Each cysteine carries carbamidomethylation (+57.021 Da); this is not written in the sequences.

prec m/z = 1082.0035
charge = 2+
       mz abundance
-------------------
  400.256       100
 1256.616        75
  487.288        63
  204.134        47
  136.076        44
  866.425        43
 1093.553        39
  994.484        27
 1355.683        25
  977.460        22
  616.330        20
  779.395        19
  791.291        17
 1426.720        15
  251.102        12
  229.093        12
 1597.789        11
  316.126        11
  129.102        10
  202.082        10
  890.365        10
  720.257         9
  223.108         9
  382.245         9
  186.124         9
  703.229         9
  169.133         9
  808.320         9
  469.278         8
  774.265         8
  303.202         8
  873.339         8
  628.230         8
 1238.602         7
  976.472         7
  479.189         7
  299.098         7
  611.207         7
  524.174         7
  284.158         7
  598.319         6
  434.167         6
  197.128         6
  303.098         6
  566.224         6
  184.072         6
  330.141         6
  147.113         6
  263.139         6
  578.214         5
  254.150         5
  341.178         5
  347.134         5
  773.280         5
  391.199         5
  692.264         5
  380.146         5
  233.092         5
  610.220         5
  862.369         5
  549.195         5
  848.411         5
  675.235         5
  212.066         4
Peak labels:
y1 +K	147.11
y2 +G	204.13
y3 +V	303.20
y4 +P	400.26
y5 +S	487.29
y6 +E	616.33
y7 +Y	779.40
y8 +S	866.43
y9 +Q	994.48
y10 +V	1093.55
y11 +Y	1256.62
y12 +V	1355.68
y13 +A	1426.72
y15 +GN	1597.79
b2 +YS	251.10
b4 +NN	479.19
b5 +S	566.22
b8 +GNA	808.32
y1-H2O	129.10
y2-H2O	186.12
y4-H2O	382.25
y5-H2O	469.28
y6-H2O	598.32
y8-H2O	848.41
y9-H2O	976.47
y9-NH3	977.46
y11-H2O	1238.60
b2-H2O	233.09
b3-H2O	347.13
b5-NH3	549.20
b7-NH3	720.26
b8-NH3	791.29
b9-NH3	890.37
a2	223.11
PV-CO internal	169.13
SN-H2O internal	184.07
PV internal	197.13
SN internal	202.08
NN internal	229.09
PVG internal	254.15
VY internal	263.14
SPV internal	284.16
SNN internal	316.13
SGNA internal	330.14
SYE internal	380.15
YVQ internal	391.20
immonium Y	136.08
Peptide candidates: {"YSNNSGNAVYVQSYESPVGK": "near certain"}
PTMs: none
Calculated monoisotopic mass: 2161.9916 Da
Bonds covered: 16 of 19
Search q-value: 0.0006
Precursor neutral mass: 2161.992 Da

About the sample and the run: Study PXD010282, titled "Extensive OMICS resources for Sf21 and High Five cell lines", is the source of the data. Organisms in this study: Spodoptera frugiperda and Trichoplusia ni. Sample details: strain: Sf21; material: cells; extract: tryptic peptides, high pH reversed-phase prefractionated; method: MaxQuant Andromeda peak list, HCD FTMS. The protein sample was treated with trypsin for digestion. These are deconvoluted peaks, so an ion of higher charge, the precursor included, can appear at its 1+ m/z.